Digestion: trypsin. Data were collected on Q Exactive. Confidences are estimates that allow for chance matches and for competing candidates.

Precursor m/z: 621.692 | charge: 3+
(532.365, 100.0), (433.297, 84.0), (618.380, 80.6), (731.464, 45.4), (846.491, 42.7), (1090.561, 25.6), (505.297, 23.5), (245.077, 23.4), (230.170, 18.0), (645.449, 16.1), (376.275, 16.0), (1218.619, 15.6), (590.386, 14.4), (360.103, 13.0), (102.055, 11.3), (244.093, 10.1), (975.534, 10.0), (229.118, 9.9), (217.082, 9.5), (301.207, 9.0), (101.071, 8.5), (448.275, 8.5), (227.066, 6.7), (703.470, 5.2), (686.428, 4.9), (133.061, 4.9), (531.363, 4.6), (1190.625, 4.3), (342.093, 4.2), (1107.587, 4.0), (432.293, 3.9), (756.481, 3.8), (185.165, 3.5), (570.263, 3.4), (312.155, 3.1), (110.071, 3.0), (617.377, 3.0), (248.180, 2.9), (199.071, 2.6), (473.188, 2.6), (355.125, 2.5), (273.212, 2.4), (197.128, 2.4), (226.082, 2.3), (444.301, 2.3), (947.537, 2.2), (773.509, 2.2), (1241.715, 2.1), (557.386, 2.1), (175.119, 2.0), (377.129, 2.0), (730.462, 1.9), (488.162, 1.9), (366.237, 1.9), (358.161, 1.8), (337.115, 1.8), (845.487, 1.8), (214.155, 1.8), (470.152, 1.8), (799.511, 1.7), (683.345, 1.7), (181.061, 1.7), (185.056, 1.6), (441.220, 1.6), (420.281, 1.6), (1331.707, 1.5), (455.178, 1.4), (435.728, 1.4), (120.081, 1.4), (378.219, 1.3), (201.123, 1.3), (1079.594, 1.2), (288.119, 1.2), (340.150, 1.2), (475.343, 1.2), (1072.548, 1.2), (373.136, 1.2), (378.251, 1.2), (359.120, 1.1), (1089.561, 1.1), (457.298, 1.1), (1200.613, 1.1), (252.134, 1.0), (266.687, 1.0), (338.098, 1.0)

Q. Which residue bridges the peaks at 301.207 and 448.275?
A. Difference 147.068, in line with phenylalanine (F) (residue mass 147.068).

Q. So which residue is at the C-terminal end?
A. That is lysine (K).

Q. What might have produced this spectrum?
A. {"[+229.1629]-AFGLIDEDQIVGK[+229.1629]": 0.99}

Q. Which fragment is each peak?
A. 101.071 immonium Q; 102.055 immonium E; 120.081 immonium F; 201.123 internal ID-CO; 217.082 internal DE-CO; 227.066 internal DE-H2O; 229.118 internal ID; 230.170 intact tag; 244.093 internal DQ; 245.077 internal DE; 266.687 y3^2; 273.212 a1; 301.207 b1; 340.150 internal IDE-H2O; 342.093 internal DED-H2O; 355.125 internal EDQ-H2O; 358.161 internal IDE; 360.103 internal DED; 373.136 internal EDQ; 376.275 y1; 420.281 a2; 433.297 y2; 448.275 b2; 473.188 internal IDED; 488.162 internal DEDQ; 505.297 b3; 532.365 y3; 590.386 a4; 618.380 b4; 645.449 y4; 703.470 a5; 731.464 b5; 756.481 y5-NH3; 773.509 y5; 846.491 b6; 947.537 a7; 975.534 b7; 1072.548 b8-H2O; 1090.561 b8; 1190.625 a9; 1200.613 b9-H2O; 1218.619 b9; 1331.707 b10